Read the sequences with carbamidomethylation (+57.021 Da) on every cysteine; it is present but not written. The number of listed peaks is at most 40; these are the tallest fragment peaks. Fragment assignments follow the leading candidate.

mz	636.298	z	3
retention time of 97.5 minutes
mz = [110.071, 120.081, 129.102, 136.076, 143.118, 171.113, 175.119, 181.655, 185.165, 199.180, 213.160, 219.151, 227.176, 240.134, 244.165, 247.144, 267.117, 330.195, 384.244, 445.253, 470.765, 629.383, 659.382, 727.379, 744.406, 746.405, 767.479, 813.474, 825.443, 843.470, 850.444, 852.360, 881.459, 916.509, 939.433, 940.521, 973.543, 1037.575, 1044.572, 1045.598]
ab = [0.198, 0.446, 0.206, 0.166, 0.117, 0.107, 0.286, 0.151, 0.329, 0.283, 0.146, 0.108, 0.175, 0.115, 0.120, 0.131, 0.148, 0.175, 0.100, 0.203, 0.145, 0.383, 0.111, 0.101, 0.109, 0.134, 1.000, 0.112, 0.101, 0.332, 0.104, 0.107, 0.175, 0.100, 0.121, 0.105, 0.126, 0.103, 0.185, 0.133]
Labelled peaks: y7 = 939.433; b2 +VA = 171.113; y1-H2O = 129.102; a2 = 143.118; Imm-H = 110.071; Imm-F = 120.081; Imm-Y = 136.076
Candidate: VAGHDQAAFAEFYDHTK (0.60)
Measured neutral mass: 1905.872 Da

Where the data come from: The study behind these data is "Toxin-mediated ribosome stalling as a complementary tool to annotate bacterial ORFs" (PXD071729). Organism of origin: Mycobacterium tuberculosis H37Rv. Peptides were produced with trypsin as the protease. Which instrument? Orbitrap Eclipse.